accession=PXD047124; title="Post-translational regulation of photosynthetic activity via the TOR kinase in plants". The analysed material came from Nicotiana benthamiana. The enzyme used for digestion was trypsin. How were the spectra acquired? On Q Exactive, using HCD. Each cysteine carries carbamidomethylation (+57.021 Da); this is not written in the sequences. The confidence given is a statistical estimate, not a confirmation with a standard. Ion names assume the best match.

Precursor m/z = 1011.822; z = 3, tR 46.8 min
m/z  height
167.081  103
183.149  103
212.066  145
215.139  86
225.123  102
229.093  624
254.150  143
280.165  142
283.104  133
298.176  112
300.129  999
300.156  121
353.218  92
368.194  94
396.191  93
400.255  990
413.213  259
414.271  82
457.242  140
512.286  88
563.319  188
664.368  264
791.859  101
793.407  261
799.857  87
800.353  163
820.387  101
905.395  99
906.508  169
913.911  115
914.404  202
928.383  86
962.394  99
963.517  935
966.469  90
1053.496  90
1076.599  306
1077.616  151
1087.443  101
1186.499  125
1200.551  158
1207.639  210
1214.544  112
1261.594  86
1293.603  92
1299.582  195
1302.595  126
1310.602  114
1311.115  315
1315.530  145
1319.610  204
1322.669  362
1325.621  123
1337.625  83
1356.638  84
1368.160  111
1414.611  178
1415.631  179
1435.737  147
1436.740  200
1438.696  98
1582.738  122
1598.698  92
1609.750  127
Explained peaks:
m/z 300.129: b(3)+
m/z 400.255: y(4)+
m/z 963.517: y(9)+
m/z 229.093: b(2)+
m/z 1322.669: y(12)+
m/z 1311.115: y(23)++
m/z 1076.599: y(10)+
m/z 664.368: y(6)+
m/z 793.407: y(7)+
m/z 413.213: b(4)+
m/z 1207.639: y(11)+
m/z 1436.740: y(13)+ M+1
m/z 563.319: y(5)+
m/z 906.508: y(8)+
m/z 800.353: b(14)++ M+1
m/z 1435.737: y(13)+
m/z 212.066: b(2)-NH3+
m/z 254.150: int PGV
m/z 283.104: b(3)-NH3+
m/z 1302.595: y(23)-NH3++
m/z 300.156: int GLE
m/z 913.911: b(16)++
m/z 905.395: b(16)-NH3++
m/z 396.191: b(4)-NH3+
m/z 1598.698: b(14)+
m/z 512.286: b(5)+
m/z 799.857: b(14)++
m/z 1261.594: y(22)++
m/z 1337.625: b(12)-H2O+
Best candidate: NNAIVCNIGHFDNEIDMLGLETYPGVK
Estimated probability: 0.99
Calculated mass: 3032.4372 Da
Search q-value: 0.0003
Order not shown by the fragments: C6-E14, P24-K27